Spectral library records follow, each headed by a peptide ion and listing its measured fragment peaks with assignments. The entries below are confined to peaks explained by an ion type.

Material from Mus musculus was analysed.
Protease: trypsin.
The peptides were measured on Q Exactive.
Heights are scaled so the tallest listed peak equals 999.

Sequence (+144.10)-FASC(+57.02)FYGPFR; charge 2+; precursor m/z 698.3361
```text
mz[120.081]=201 (immonium F)
mz[127.087]=77 (int GP-CO)
mz[133.043]=63 (immonium C(cam))
mz[136.076]=160 (immonium Y)
mz[145.108]=454 (tag ion)
mz[155.082]=97 (int GP)
mz[158.092]=108 (y1-NH3)
mz[175.119]=467 (y1)
mz[217.134]=167 (int PF-CO)
mz[245.128]=91 (int PF)
mz[248.070]=87 (int SC(+57.02))
mz[264.182]=168 (a1)
mz[280.111]=64 (int C(+57.02)F-CO)
mz[292.178]=314 (b1)
mz[301.097]=67 (int ASC(+57.02)-H2O)
mz[302.150]=81 (int GPF)
mz[305.161]=168 (y2-NH3)
mz[308.107]=48 (int C(+57.02)F)
mz[319.106]=48 (int ASC(+57.02))
mz[363.215]=74 (b2)
mz[395.139]=61 (int SC(+57.02)F)
mz[402.213]=466 (y3-NH3)
mz[419.240]=105 (y3)
mz[422.250]=67 (a3)
mz[432.236]=143 (b3-H2O)
mz[450.247]=118 (b3)
mz[459.235]=502 (y4-NH3)
mz[466.176]=49 (int ASC(+57.02)F)
mz[476.261]=254 (y4)
mz[582.282]=116 (a4)
mz[592.267]=94 (b4-H2O)
mz[610.278]=182 (b4)
mz[622.298]=191 (y5-NH3)
mz[639.324]=206 (y5)
mz[729.352]=94 (a5)
mz[757.347]=166 (b5)
mz[769.366]=68 (y6-NH3)
mz[786.393]=218 (y6)
mz[892.418]=55 (a6)
mz[920.410]=55 (b6)
mz[946.423]=233 (y7)
mz[977.431]=86 (b7)
mz[1033.456]=554 (y8)
mz[1086.487]=54 (y9-H2O)
mz[1104.493]=999 (y9)
```
Probability correct: 99%

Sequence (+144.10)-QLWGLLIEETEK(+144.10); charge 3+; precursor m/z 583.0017
```text
mz[102.055]=131 (immonium E)
mz[145.108]=496 (tag ion)
mz[159.092]=130 (immonium W)
mz[273.168]=156 (b1)
mz[291.215]=999 (y1)
mz[386.253]=168 (b2)
mz[402.246]=169 (y2-H2O)
mz[420.257]=208 (y2)
mz[521.305]=355 (y3)
mz[629.353]=844 (b4)
mz[632.338]=160 (y4-H2O)
mz[650.348]=266 (y4)
mz[714.445]=157 (a5)
mz[742.438]=978 (b5)
mz[761.379]=222 (y5-H2O)
mz[779.389]=329 (y5)
mz[855.521]=381 (b6)
mz[892.471]=148 (y6)
```
Probability correct: 99%

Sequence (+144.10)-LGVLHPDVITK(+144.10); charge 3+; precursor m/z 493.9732
```text
mz[110.071]=999 (immonium H)
mz[145.108]=238 (tag ion)
mz[185.092]=144 (int PD-CO)
mz[213.087]=488 (int PD)
mz[258.193]=91 (b1)
mz[291.215]=879 (y1)
mz[312.156]=268 (int PDV)
mz[315.213]=65 (b2)
mz[332.717]=78 (b5²⁺)
mz[386.288]=287 (a3)
mz[392.263]=673 (y2)
mz[414.283]=735 (b3)
mz[438.757]=261 (b7²⁺)
mz[499.374]=115 (a4)
mz[505.347]=377 (y3)
mz[527.368]=642 (b4)
mz[604.416]=300 (y4)
mz[636.433]=116 (a5)
mz[664.422]=78 (b5)
mz[719.443]=231 (y5)
mz[816.496]=204 (y6)
```
Probability correct: 99%

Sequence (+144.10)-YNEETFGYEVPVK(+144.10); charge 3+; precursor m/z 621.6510
```text
mz[120.081]=416 (immonium F)
mz[136.076]=873 (immonium Y)
mz[145.108]=414 (tag ion)
mz[244.172]=236 (y3²⁺)
mz[291.215]=999 (y1)
mz[308.173]=132 (b1)
mz[350.134]=353 (int GYE)
mz[390.283]=324 (y2)
mz[404.208]=211 (b2-H2O)
mz[487.336]=856 (y3)
mz[551.257]=191 (b3)
mz[680.297]=209 (b4)
mz[763.339]=223 (b5-H2O)
mz[781.349]=218 (b5)
mz[985.432]=378 (b7)
```
Probability correct: 99%

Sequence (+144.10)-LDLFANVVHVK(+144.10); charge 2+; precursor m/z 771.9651
```text
mz[110.071]=484 (immonium H)
mz[120.081]=751 (immonium F)
mz[145.109]=710 (tag ion)
mz[230.197]=121 (a1)
mz[258.193]=186 (b1)
mz[291.214]=999 (y1)
mz[345.225]=196 (a2)
mz[373.220]=736 (b2)
mz[390.283]=568 (y2)
mz[458.310]=185 (a3)
mz[486.304]=388 (b3)
mz[527.341]=579 (y3)
mz[605.380]=131 (a4)
mz[626.413]=226 (y4)
mz[633.373]=283 (b4)
mz[704.414]=193 (b5)
mz[818.456]=312 (b6)
mz[917.521]=207 (b7)
mz[1057.629]=118 (y8)
```
Probability correct: 99%